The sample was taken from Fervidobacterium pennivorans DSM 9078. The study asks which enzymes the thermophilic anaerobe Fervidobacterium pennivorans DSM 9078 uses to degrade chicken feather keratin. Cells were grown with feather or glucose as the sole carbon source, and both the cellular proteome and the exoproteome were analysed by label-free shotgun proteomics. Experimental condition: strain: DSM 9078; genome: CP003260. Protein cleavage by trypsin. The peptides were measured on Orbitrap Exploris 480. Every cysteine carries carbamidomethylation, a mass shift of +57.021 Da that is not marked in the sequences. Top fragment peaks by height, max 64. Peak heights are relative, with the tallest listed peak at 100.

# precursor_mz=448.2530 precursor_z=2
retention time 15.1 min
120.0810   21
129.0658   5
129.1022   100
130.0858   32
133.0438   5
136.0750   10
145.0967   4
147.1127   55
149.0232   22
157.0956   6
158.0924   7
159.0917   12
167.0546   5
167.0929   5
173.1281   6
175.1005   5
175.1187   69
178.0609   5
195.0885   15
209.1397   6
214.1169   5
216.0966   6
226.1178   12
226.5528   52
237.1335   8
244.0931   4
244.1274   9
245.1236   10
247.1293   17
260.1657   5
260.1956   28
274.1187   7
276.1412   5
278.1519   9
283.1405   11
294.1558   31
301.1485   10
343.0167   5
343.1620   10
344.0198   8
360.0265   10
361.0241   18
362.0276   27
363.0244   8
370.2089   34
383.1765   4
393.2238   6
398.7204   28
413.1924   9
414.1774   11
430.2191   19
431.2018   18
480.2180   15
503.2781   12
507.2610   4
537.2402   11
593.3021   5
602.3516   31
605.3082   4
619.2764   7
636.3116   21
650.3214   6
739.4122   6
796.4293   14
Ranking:
1. VGHVNELK, 0.99
Molecular formula: C39H66N12O12
Calculated monoisotopic mass: 894.4923 Da
Precursor error: -1.0 ppm
Explained intensity: 51%
Bonds covered: 7 of 7
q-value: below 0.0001
Protein's organism: Fervidobacterium pennivorans
Order not shown by the fragments: none
Identified fragments:
a2: 129.10
y1: 147.11
y6^2: 370.21
y1-17: 130.09
b3: 294.16
y5: 602.35
y7^2: 398.72
y2: 260.20
b6: 636.31
int GH: 195.09
int HVNE: 480.22
y7: 796.43
y4: 503.28
int VNE: 343.16
int HV: 237.13
b6-17: 619.28
int HV-28: 209.14
int NE-28: 216.10
b2: 157.10
y6: 739.41
b4: 393.22
int VN: 214.12
b3-18: 276.14
int GH-28: 167.09
int NE: 244.09
b5: 507.26